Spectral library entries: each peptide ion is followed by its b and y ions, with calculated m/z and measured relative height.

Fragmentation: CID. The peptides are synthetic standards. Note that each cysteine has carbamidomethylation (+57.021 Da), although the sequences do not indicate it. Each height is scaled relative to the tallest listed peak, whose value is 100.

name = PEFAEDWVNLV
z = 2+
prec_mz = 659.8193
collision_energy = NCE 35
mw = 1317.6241
m/z,rel_int,label
227.103,1.3,b2
231.170,17.0,y2
345.213,42.4,y3
374.171,8.6,b3
444.282,42.3,y4
445.208,17.8,b4
574.251,55.7,b5
630.361,91.0,y5
689.278,42.1,b6
745.388,37.6,y6
874.430,11.0,y7
875.357,73.7,b7
945.468,7.3,y8
974.425,100.0,b8
1088.468,96.5,b9
1092.536,2.1,y9
1201.552,9.7,b10
//

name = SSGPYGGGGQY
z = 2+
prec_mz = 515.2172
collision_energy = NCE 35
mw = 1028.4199
m/z,rel_int,label
175.071,0.4,b2
182.081,41.6,y1
232.093,1.2,b3
310.140,17.0,y2
329.146,5.0,b4
367.161,6.5,y3
481.204,16.5,y5
492.209,100.0,b5
538.226,96.4,y6
549.230,13.8,b6
606.252,11.0,b7
663.273,10.4,b8
701.289,4.5,y7
720.295,4.2,b9
798.342,4.0,y8
848.353,77.3,b10
855.363,1.0,y9
942.395,0.1,y10
//

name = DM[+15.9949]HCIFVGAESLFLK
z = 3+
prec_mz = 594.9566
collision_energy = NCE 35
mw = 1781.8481
m/z,rel_int,label
204.136,0.7,y3^2+
260.197,8.1,y2
263.070,1.4,b2
304.194,0.3,y5^2+
337.125,1.8,b5^2+
404.234,6.2,y7^2+
407.265,17.3,y3
410.659,19.6,b6^2+
432.745,16.6,y8^2+
460.194,100.0,b7^2+
482.279,61.0,y9^2+
488.704,22.7,b8^2+
520.349,14.6,y4
524.223,66.4,b9^2+
555.813,18.8,y10^2+
560.159,11.5,b4
588.744,6.8,b10^2+
607.381,29.9,y5
632.260,15.5,b11^2+
673.243,11.4,b5
688.802,7.1,b12^2+
692.371,3.4,y12^2+
736.424,41.0,y6
760.900,1.8,y13^2+
762.336,22.0,b13^2+
807.461,26.3,y7
818.879,33.0,b14^2+
820.312,41.5,b6
864.483,97.0,y8
919.380,20.0,b7
963.551,16.2,y9
976.402,5.9,b8
1047.439,0.9,b9
1110.619,1.2,y10
1376.597,0.1,b12
//

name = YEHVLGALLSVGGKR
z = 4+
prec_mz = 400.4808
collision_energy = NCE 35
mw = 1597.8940
m/z,rel_int,label
152.111,0.1,y2^2+
175.119,0.9,y1
180.621,0.2,y3^2+
201.791,0.3,y6^3+
209.132,1.3,y4^2+
215.590,0.3,b3^2+
239.485,0.9,y7^3+
258.666,2.9,y5^2+
265.124,2.0,b4^2+
277.180,7.0,y8^3+
293.113,1.0,b2
300.859,1.4,y9^3+
302.182,11.3,y6^2+
319.866,1.8,y10^3+
321.666,9.1,b5^2+
350.177,2.4,b6^2+
357.561,6.0,y11^3+
358.724,38.2,y7^2+
360.235,3.1,y3
385.695,2.5,b7^2+
390.584,1.9,y12^3+
415.266,24.2,y8^2+
417.257,9.6,y4
430.172,5.7,b3
436.270,6.7,y13^3+
442.237,2.9,b8^2+
450.785,8.7,y9^2+
475.601,0.1,b14^3+
479.284,100.0,y14^3+
479.296,100.0,y10^2+
516.325,2.3,y5
529.241,7.3,b4
535.838,6.1,y11^2+
542.295,1.7,b10^2+
585.372,1.9,y12^2+
591.830,0.1,b11^2+
603.357,5.1,y6
642.325,2.5,b5
699.346,2.1,b6
716.441,0.9,y7
718.423,0.1,y14^2+
770.383,5.5,b7
829.525,0.1,y8
883.467,1.6,b8
900.562,0.1,y9
957.584,0.1,y10
996.551,0.1,b9
1083.583,0.1,b10
//